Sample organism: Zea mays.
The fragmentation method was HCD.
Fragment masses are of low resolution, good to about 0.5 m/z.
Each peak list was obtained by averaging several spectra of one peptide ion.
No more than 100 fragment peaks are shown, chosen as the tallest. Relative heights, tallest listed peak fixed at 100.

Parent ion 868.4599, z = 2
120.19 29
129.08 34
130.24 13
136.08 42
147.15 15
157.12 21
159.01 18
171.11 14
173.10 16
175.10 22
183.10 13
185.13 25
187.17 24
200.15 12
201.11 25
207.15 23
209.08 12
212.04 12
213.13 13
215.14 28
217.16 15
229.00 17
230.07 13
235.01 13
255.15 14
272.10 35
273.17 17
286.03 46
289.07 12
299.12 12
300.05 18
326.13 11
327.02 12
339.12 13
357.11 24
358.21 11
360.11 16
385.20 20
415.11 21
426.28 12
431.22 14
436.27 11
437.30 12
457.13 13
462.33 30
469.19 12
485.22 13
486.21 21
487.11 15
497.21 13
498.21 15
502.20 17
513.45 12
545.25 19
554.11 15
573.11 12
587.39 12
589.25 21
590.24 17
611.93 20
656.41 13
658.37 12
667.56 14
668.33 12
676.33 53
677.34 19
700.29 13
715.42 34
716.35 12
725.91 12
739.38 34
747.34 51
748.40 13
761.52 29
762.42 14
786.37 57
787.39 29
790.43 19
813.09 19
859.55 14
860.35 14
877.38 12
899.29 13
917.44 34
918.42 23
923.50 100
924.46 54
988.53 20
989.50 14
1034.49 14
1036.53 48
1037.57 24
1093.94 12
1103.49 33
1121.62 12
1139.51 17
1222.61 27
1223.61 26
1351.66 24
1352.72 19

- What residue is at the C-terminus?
  Arginine (R).

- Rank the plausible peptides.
  VDAVEWLHAQTTLPR
How sure: 99%
Close rivals: none in contention

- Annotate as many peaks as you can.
  159.01 Imm-W, 175.10 y1, 215.14 b2, 272.10 y2, 286.03 b3, 357.11 a4, 385.20 b4 or y3, 462.33 y8²⁺, 469.19 y4-NH3, 486.21 y4, 587.39 y5, 611.93 y10²⁺, 676.33 y11²⁺ or b12²⁺, 700.29 b6, 715.42 y6, 716.35 y6 M+1, 725.91 y12²⁺, 761.52 y13²⁺, 786.37 y7, 787.39 y7 M+1, 859.55 precursor-H2O²⁺, 923.50 y8, 924.46 y8 M+1, 1036.53 y9, 1037.57 y9 M+1, 1222.61 y10, 1223.61 y10 M+1, 1351.66 y11 or b12

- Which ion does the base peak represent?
  What appears at m/z 923.50 is y8, namely the last 8 residues (HAQTTLPR), charge 1+.

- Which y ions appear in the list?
  y1, y2, y4, y5, y6, y7, y8, y9, y10, y12 and y13.

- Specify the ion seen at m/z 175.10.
  m/z: 175.10 | Ion: y1 | Description: the last residue (R), charge 1+